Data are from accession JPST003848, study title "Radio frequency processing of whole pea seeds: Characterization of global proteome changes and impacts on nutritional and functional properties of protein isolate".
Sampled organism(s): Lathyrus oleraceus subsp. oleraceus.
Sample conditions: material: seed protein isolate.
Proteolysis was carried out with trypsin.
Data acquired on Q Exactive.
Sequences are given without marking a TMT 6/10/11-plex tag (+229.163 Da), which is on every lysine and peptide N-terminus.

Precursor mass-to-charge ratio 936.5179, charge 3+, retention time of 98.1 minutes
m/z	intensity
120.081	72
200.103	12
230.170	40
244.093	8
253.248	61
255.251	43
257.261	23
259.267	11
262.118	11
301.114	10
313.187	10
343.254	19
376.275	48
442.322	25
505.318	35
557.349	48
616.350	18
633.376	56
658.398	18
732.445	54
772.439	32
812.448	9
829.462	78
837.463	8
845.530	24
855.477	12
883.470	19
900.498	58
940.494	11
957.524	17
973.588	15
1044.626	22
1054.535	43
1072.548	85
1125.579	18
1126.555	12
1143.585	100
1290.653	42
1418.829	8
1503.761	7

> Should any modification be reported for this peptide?
No modifications to list.

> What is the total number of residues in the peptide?
Residue count: 23.

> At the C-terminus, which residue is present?
Residue: lysine (K).

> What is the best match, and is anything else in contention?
{"LVDTNGAGDAFVGGFLAQLVQEK": "99%"}

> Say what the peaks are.
F immonium	120.081
int(AQ)	200.103
whole tag	230.170
int(AGD)	244.093
int(GGF)	262.118
int(GAGD)	301.114
int(LAQ)	313.187
b1	343.254
y1	376.275
b2	442.322
y2	505.318
b3	557.349
y3-NH3	616.350
y3	633.376
b4	658.398
y4	732.445
b5	772.439
b6	829.462
y5	845.530
b7-NH3	883.470
b7	900.498
b8-NH3	940.494
b8	957.524
y6	973.588
y7	1044.626
b9-H2O	1054.535
b9	1072.548
b10-H2O	1125.579
b10-NH3	1126.555
b10	1143.585
b11	1290.653
y11	1418.829
b14	1503.761

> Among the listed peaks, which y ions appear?
y1, y2, y3, y4, y5, y6, y7 and y11.

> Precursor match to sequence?
Taking 936.5163 as the calculated m/z, the error equals +1.7 ppm.